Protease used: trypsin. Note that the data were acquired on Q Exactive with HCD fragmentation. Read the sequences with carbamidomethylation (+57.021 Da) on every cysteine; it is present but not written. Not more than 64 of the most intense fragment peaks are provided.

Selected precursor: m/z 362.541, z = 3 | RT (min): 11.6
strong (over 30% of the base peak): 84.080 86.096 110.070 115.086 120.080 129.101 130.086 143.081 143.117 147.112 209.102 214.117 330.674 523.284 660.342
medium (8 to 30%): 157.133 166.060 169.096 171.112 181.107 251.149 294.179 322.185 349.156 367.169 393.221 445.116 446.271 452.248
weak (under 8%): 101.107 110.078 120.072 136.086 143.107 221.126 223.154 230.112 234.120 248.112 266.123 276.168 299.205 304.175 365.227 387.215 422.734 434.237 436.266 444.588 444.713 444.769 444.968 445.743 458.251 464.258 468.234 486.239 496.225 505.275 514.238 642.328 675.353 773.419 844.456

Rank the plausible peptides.
VAAAIHAGTFK, very high

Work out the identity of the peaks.
  147.112 y1
  294.179 y2
  452.248 y4
  523.284 y5
  660.342 y6
  330.674 y6^2+
  773.419 y7
  387.215 y7^2+
  844.456 y8
  422.734 y8^2+
  458.251 y9^2+
  171.112 b2
  129.101 y1-H2O
  130.086 y1-NH3
  276.168 y2-H2O
  434.237 y4-H2O
  505.275 y5-H2O
  642.328 y6-H2O
  143.117 a2
  115.086 internal AA-CO
  143.081 internal AA
  181.107 internal HA-CO
  209.102 internal HA
  214.117 internal AAA
  223.154 internal IH-CO
  230.112 internal AGT
  251.149 internal IH
  266.123 internal HAG
  322.185 internal AIH
  367.169 internal HAGT
  393.221 internal AAIH
  84.080 Imm-K-NH3
  86.096 Imm-L/I
  101.107 Imm-K
  110.070 Imm-H
  120.080 Imm-F

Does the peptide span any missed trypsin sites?
Missed cleavages: none.

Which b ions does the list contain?
b2.